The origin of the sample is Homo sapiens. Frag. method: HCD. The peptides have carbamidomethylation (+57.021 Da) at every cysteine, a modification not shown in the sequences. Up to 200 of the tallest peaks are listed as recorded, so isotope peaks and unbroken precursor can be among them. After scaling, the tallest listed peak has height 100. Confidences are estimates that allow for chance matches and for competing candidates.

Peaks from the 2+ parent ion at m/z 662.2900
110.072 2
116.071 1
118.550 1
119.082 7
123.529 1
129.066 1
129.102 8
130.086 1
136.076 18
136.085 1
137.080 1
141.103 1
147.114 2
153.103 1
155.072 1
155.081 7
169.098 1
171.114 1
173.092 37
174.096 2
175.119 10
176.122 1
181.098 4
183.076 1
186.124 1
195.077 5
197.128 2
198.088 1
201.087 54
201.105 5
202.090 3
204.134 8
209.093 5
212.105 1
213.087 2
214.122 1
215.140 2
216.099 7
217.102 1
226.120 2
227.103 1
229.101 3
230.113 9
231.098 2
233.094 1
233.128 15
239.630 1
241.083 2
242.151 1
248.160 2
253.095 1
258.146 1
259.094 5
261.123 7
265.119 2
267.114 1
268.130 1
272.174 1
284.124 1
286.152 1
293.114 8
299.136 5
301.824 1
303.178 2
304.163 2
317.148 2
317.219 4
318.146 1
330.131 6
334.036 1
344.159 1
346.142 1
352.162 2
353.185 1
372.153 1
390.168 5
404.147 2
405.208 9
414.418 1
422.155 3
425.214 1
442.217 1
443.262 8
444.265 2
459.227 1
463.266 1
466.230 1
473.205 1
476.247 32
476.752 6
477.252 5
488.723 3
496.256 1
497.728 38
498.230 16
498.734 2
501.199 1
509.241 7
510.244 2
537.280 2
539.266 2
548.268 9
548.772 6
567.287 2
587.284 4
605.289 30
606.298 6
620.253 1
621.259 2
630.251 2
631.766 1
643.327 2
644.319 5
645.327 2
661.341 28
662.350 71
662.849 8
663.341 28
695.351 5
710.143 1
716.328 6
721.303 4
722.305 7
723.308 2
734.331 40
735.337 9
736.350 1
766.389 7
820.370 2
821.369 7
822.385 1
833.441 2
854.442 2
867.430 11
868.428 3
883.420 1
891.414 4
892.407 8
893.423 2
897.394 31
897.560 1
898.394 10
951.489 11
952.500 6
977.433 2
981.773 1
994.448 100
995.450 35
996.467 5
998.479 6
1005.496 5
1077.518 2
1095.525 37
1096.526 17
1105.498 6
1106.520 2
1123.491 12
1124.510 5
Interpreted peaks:
y1+	175.119
y2+	304.163
y3+	405.208
y4+	476.247
y5+	605.289
y6+	734.331
y7+	897.394
y8+	994.448
y8++	497.728
y9+	1123.491
b2+	201.087
b3+	330.131
y2-H2O+	286.152
y5-H2O+	587.284
y6-H2O+	716.328
y8-H2O++	488.723
b2-H2O+	183.076
a2+	173.092
internal-EP-H2O	209.093
internal-TE-H2O	213.087
internal-EP	227.103
internal-TE	231.098
internal-PY-CO	233.128
internal-EE-H2O	241.083
internal-EE	259.094
internal-PY	261.123
internal-YE-CO	265.119
internal-YE	293.114
internal-EPY-H2O	372.153
internal-EPY	390.168
internal-YEE-H2O	404.147
internal-YEE	422.155
imm. Y	136.076
imm. Y isotope	137.080
a2+ isotope	174.096
y1+ isotope	176.122
b2+ isotope	202.090
y4+ isotope	477.252
y8++ isotope	498.230
y8++ 2nd isotope	498.734
y5+ isotope	606.298
y6+ isotope	735.337
y7+ isotope	898.394
y8+ isotope	995.450
Top candidate: AEEPYEEATER
P(correct): 0.99
Modified residues: none
Calculated mass: 1322.5626 Da
Error: +2.1 ppm
Matched intensity: 53%
Backbone bonds with an ion: 9 of 10
Order not shown by the fragments: A1-E2